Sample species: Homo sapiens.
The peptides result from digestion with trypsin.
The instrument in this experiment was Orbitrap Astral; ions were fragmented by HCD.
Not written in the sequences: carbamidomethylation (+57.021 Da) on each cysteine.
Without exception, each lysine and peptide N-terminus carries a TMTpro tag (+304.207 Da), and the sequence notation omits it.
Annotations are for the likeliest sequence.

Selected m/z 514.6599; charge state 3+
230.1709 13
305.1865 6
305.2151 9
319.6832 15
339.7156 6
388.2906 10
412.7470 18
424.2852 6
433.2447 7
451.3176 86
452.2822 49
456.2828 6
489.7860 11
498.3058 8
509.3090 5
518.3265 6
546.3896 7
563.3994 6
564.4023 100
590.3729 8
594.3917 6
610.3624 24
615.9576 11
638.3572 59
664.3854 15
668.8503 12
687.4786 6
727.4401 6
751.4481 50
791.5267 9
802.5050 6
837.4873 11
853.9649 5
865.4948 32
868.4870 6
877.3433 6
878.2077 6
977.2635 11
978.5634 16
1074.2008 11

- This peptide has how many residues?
  Peptide length = 7 residues.

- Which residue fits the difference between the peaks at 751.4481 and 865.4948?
  The separation is 114.0467, consistent with asparagine (N) at residue mass 114.0429.

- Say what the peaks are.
  y1 +K 451.3176
y2 +I 564.4023
y4 +NI 791.5267
b1 +F 452.2822
b2 +W 638.3572
b3 +I 751.4481
b4 +N 865.4948
b5 +I 978.5634
y2-H2O 546.3896
a1 424.2852
a2 610.3624
a4 837.4873
tag ion 305.2151

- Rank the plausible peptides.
  FWINIIK
Match probability: 0.99

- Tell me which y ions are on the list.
  y1, y2 and y4.